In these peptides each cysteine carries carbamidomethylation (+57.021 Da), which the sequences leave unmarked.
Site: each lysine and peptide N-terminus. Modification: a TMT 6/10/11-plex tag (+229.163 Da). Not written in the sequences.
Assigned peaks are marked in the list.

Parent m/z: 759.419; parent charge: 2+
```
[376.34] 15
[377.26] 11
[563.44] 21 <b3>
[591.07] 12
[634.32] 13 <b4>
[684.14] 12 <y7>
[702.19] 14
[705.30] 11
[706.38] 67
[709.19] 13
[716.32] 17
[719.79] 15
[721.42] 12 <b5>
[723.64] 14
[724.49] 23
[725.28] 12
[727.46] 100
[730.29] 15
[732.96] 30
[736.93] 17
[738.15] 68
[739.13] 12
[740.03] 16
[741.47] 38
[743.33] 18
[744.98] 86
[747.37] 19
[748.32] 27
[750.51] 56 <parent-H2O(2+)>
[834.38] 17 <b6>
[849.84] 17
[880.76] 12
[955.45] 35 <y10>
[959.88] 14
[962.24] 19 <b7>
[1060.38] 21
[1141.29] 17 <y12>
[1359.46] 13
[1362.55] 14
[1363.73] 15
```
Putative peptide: FGEASLQGPGLGR
Assignment confidence: 0.99
Mods: only the fixed ones
Elemental formula: C64[13C]4H109N18[15N]O20
Cleavages seen: 6 of 12
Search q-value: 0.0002
From protein: Zinc finger and SCAN domain-containing protein 25 (ZSCAN25, Q6NSZ9)
Position in protein: 296-308
Species: Homo sapiens
Measured neutral mass: 1516.823 Da

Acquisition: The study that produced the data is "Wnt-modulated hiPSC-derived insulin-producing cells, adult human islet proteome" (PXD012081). In terms of species, the sample is from Homo sapiens. Conditions of this sample: run type: fraction series; material: hiPSC-derived pancreatic endocrine cells and adult pancreatic islets (mixed in TMT pool); extract: basic pH reversed-phase peptide fraction. The digest was prepared with trypsin. Spectra were acquired by CID fragmentation; the instrument was Orbitrap Fusion. MS2 resolution: low (0.5 m/z tolerance).